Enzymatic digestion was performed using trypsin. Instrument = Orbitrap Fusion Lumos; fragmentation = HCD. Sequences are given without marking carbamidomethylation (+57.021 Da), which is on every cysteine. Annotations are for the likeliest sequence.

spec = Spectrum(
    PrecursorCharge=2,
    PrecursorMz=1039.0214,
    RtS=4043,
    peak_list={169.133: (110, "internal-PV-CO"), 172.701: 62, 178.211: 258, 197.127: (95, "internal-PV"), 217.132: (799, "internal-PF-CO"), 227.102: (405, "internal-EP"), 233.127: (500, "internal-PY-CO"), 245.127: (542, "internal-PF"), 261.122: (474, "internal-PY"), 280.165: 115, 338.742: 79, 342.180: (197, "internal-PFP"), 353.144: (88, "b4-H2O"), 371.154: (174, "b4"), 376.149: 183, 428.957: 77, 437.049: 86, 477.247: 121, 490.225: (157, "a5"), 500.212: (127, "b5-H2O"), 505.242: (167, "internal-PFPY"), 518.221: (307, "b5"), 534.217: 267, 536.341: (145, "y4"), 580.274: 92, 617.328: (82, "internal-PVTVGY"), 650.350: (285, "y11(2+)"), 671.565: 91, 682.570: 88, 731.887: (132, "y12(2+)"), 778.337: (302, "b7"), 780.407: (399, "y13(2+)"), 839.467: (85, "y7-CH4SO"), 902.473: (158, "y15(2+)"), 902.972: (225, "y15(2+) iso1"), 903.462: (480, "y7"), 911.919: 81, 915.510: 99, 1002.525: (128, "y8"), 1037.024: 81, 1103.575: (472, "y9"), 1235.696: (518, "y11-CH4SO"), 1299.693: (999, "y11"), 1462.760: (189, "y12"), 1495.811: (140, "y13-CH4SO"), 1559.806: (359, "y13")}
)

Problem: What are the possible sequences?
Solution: SGEPFPYPVTVGYM[+15.9949]YILK
Assignment confidence: 99%

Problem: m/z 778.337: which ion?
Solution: m/z 778.337 represents b7, namely the first 7 residues (SGEPFPY), charge 1+.

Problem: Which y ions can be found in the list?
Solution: y4, y7, y8, y9, y11, y12, y13 and y15.

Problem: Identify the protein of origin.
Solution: DNA-directed RNA polymerase subunit beta (rpoB, P60281), residues 1006 to 1023.

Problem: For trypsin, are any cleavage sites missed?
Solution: Missed sites: 0.